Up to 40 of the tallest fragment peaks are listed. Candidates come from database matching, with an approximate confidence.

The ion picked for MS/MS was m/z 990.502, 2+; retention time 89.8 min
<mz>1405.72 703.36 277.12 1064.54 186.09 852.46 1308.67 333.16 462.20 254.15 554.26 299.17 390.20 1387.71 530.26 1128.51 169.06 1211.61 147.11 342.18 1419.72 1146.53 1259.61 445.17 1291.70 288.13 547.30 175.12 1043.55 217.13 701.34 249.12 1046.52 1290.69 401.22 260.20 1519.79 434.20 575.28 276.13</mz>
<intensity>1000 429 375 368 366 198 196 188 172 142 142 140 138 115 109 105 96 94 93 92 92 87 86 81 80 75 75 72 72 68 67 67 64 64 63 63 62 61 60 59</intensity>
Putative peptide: GQFEIPPFPDFGTWTIK (50%); GQFELPPFPDFGTWTIK (50%)
Leucine and isoleucine cannot be told apart here.
Labelled peaks under the best match: 147.11 (y1) | 169.06 (b2-NH3) | 186.09 (b2) | 249.12 (internal FE-CO) | 260.20 (y2) | 276.13 (internal QF) | 277.12 (internal FE) | 288.13 (internal TW) | 333.16 (b3) | 342.18 (internal PPF) | 390.20 (internal FEI) | 401.22 (internal WTI) | 434.20 (a4) | 445.17 (b4-NH3) | 462.20 (b4) | 554.26 (internal PPFPD) | 575.28 (b5) | 703.36 (y12^2+) | 852.46 (y7) | 1064.54 (y9) | 1211.61 (y10) | 1308.67 (y11) | 1387.71 (y12-H2O) | 1405.72 (y12)

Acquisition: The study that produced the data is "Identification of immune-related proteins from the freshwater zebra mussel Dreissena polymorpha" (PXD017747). Source organism: Dreissena polymorpha. Proteins were cut into peptides with trypsin. Analysis was carried out on Q Exactive HF.